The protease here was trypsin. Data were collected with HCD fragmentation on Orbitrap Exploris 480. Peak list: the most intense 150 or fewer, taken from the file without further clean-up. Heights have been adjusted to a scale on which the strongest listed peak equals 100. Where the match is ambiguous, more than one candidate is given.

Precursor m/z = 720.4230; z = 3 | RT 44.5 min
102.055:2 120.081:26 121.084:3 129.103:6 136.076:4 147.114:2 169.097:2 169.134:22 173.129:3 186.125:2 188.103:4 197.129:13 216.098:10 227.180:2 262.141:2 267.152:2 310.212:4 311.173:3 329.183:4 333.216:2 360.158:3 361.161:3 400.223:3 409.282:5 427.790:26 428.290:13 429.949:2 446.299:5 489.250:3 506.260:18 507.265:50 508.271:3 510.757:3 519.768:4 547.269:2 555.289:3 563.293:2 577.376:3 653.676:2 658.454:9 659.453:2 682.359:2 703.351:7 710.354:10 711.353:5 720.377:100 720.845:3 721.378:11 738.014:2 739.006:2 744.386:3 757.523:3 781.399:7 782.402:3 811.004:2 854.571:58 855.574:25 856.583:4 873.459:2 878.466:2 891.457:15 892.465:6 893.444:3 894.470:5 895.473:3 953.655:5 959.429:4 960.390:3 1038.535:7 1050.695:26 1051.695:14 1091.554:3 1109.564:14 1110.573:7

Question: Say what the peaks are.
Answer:
147.114	y1 +K
333.216	y3 +SV
446.299	y4 +L
658.454	y6 +LV
757.523	y7 +V
854.571	y8 +P
427.790	y8^2
953.655	y9 +V
1050.695	y10 +P
216.098	b2 +NT
329.183	b3 +I
400.223	b4 +A
744.386	b7 +KSE
891.457	b8 +F
1038.535	b9 +F
519.768	b9^2
1109.564	b10 +A
555.289	b10^2
129.103	y1-H2O
428.290	y4-H2O
311.173	b3-H2O
873.459	b8-H2O
510.757	b9-H2O^2
1091.554	b10-H2O
188.103	a2
169.097	internal-AP
169.134	internal-PV-CO
197.129	internal-PV
310.212	internal-PVL
409.282	internal-VPVL
102.055	Imm-E
120.081	Imm-F
121.084	Imm-F+i
659.453	y6+i
855.574	y8+i
856.583	y8+2i
892.465	b8+i
1051.695	y10+i
1110.573	b10+i

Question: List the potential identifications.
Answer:
- NTIAKSEFFAPVPVLVLSVK (confidence 99%)

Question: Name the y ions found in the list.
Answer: y1, y3, y4, y6, y7, y8, y9 and y10.

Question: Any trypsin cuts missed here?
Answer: The peptide has 1, after K5.

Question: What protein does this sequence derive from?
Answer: UspA domain-containing protein (Celly_1213, F0RG75, Cellulophaga lytica), residues 246 to 265.